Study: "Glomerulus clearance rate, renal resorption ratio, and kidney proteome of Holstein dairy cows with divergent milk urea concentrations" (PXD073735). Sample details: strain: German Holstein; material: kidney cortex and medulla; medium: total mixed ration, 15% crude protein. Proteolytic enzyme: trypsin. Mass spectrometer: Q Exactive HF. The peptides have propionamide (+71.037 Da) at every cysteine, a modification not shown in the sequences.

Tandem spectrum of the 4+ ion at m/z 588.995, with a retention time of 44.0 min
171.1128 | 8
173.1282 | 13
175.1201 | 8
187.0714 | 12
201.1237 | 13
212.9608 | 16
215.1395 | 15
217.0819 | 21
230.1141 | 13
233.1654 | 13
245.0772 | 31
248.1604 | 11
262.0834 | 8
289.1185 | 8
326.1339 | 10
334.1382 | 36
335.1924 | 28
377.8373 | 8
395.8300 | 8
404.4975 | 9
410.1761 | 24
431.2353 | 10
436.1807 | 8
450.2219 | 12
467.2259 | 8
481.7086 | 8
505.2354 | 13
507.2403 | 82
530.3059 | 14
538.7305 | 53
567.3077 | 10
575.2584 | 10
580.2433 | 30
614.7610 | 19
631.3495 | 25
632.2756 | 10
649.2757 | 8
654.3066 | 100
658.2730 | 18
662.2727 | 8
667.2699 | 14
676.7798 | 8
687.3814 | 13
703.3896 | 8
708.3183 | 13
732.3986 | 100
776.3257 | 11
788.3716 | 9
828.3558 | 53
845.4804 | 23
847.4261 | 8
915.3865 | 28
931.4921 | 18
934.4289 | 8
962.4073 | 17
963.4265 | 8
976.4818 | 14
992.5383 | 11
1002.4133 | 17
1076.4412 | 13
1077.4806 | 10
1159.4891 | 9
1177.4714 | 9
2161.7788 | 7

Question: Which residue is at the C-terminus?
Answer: Lysine, K.

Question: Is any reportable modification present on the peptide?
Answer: No.

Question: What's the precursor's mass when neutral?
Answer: Using (m/z − 1.00728) × 4, the mass is 2351.951 Da.

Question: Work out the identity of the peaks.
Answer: 217.0819 [a2+], 245.0772 [b2+], 248.1604 [y2+], 262.0834 [internal-CS], 335.1924 [y3+], 450.2219 [y4+], 481.7086 [b8++], 507.2403 [y5+], 538.7305 [b9++], 580.2433 [b10-H2O++], 632.2756 [b5+], 654.3066 [y6+], 667.2699 [b11-H2O++], 776.3257 [b7+], 828.3558 [y7+], 915.3865 [y8+], 962.4073 [b8+], 1002.4133 [y9+], 1076.4412 [b9+], 1159.4891 [b10-H2O+]

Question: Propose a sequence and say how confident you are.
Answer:
1) DELHHSGWNTCSSCFGDSTK, almost certain

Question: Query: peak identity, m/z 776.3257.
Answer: The signal at m/z 776.3257 is annotated b7+: the first 7 residues (DELHHSG), charge 1+.